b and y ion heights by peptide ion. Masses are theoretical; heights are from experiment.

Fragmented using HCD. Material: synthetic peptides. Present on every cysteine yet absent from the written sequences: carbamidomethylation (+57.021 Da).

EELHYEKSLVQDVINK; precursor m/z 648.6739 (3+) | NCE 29
147.113: 42 [y1+]; 259.092: 32 [b2+]; 261.156: 71 [y2+]; 358.701: 6 [y6++]; 374.240: 24 [y3+];
473.308: 27 [y4+]; 508.738: 10 [b8++]; 509.235: 28 [b4+]; 565.280: 15 [b9++]; 572.340: 22 [y10++];
588.335: 43 [y5+]; 614.814: 10 [b10++]; 636.862: 9 [y11++]; 672.299: 13 [b5+]; 678.843: 8 [b11++];
716.394: 100 [y6+]; 718.393: 56 [y12++]; 736.357: 48 [b12++]; 785.891: 22 [b13++]; 786.923: 59 [y13++];
801.341: 21 [b6+]; 815.462: 69 [y7+]; 842.433: 15 [b14++]; 843.465: 19 [y14++]; 899.455: 13 [b15++];
928.546: 10 [y8+]; 929.436: 18 [b7+]; 1015.578: 19 [y9+]; 1016.468: 9 [b8+]; 1129.552: 9 [b9+];
1228.621: 9 [b10+]; 1272.716: 7 [y11+]

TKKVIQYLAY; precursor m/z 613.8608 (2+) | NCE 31
182.081: 100 [y1+]; 230.150: 24 [b2+]; 253.118: 100 [y2+]; 349.732: 4 [b6++]; 358.245: 8 [b3+];
366.202: 9 [y3+]; 431.263: 24 [b7++]; 457.313: 18 [b4+]; 487.805: 28 [b8++]; 523.324: 26 [b9++];
529.266: 5 [y4+]; 570.397: 24 [b5+]; 657.324: 4 [y5+]; 698.456: 25 [b6+]; 861.519: 37 [b7+];
974.603: 44 [b8+]; 997.572: 11 [y8+]; 1045.641: 21 [b9+]

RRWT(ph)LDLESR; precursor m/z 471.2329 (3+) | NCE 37
157.108: 19 [b2++]; 175.119: 72 [y1+]; 250.148: 6 [b3++]; 262.151: 100 [y2+]; 313.210: 13 [b2+];
391.194: 26 [y3+]; 454.711: 13 [b6++]; 504.278: 79 [y4+]; 619.305: 57 [y5+]; 732.389: 38 [y6+]

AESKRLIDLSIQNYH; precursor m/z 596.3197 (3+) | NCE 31
156.077: 100 [y1+]; 201.087: 36 [b2+]; 281.124: 3 [y4++]; 286.661: 2 [b5++]; 288.119: 3 [b3+];
319.140: 23 [y2+]; 337.666: 8 [y5++]; 343.203: 3 [b6++]; 381.182: 3 [y6++]; 399.745: 9 [b7++];
433.183: 22 [y3+]; 437.725: 2 [y7++]; 457.259: 45 [b8++]; 513.801: 14 [b9++]; 557.317: 20 [b10++];
561.242: 27 [y4+]; 572.315: 3 [b5+]; 613.859: 8 [b11++]; 674.326: 20 [y5+]; 677.888: 9 [b12++];
685.399: 5 [b6+]; 686.373: 3 [y11++]; 734.910: 11 [b13++]; 750.420: 5 [y12++]; 761.358: 31 [y6+];
793.936: 36 [y13++]; 798.483: 6 [b7+]; 816.441: 6 [b14++]; 858.457: 5 [y14++]; 874.442: 9 [y7+];
913.510: 16 [b8+]; 989.469: 8 [y8+]; 1026.594: 6 [b9+]; 1113.626: 6 [b10+]; 1226.710: 3 [b11+]

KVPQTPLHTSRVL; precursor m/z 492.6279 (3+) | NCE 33
132.102: 5 [y1+]; 228.171: 24 [b2+]; 356.709: 24 [y6++]; 413.251: 3 [y7++]; 461.777: 18 [y8++];
474.303: 11 [y4+]; 512.301: 26 [y9++]; 575.351: 29 [y5+]; 624.857: 100 [y11++]; 674.391: 8 [y12++];
712.410: 16 [y6+]; 825.494: 3 [y7+]; 922.547: 39 [y8+]; 1023.595: 16 [y9+]

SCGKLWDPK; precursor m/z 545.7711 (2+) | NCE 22
244.166: 46 [y2+]; 248.070: 2 [b2+]; 546.270: 100 [b5+]; 843.472: 2 [y7+]; 847.377: 35 [b7+]

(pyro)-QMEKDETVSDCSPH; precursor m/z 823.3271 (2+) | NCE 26
156.077: 24 [y1+]; 243.080: 2 [b2+]; 253.130: 85 [y2+]; 340.162: 14 [y3+]; 372.122: 2 [b3+];
500.192: 42 [y4+]; 615.244: 48 [b5+]; 637.770: 29 [y11++]; 702.251: 100 [y6+]; 744.287: 27 [b6+];
801.320: 34 [y7+]; 845.335: 14 [b7+]; 902.367: 40 [y8+]; 944.403: 31 [b8+]; 1031.410: 30 [y9+];
1146.462: 68 [b10+]; 1274.532: 3 [y11+]; 1306.493: 4 [b11+]; 1393.525: 16 [b12+]; 1490.577: 4 [b13+]